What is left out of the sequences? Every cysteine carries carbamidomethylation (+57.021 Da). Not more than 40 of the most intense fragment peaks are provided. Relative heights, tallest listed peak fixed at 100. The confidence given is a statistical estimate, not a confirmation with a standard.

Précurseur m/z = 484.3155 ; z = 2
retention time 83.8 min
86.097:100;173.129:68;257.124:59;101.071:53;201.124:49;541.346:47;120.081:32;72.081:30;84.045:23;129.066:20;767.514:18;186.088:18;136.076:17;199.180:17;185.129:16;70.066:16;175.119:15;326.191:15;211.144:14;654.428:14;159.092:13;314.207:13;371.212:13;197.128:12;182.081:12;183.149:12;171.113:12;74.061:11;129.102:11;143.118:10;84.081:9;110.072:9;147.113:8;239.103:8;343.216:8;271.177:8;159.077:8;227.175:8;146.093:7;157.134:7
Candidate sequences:
1. TVILPIVGR: 90%
Formula: C45H82N12O11
Mass error: -6.4 ppm
Source protein: Valine--tRNA ligase (valS, Q931Q1)
Position in protein: 244-252
Organism: Staphylococcus aureus
Annotation:
ion	m/z
P immonium	70.066
V immonium	72.081
a(1)	74.061
L/I immonium	86.097
a(2)	173.129
y(1)	175.119
int LP-CO	183.149
int IL-CO	199.180
b(2)	201.124
int LP	211.144
int IL	227.175
y(5)++	271.177
b(3)	314.207
y(5)	541.346
y(6)	654.428
y(7)	767.514

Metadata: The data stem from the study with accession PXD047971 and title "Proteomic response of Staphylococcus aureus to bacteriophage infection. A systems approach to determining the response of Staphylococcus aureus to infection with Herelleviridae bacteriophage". The biological source of the sample is Staphylococcus aureus. Sample conditions: strain: SA191REV (sequence type 239); material: cells; medium: LB. Protease: trypsin. The instrument was Q Exactive HF.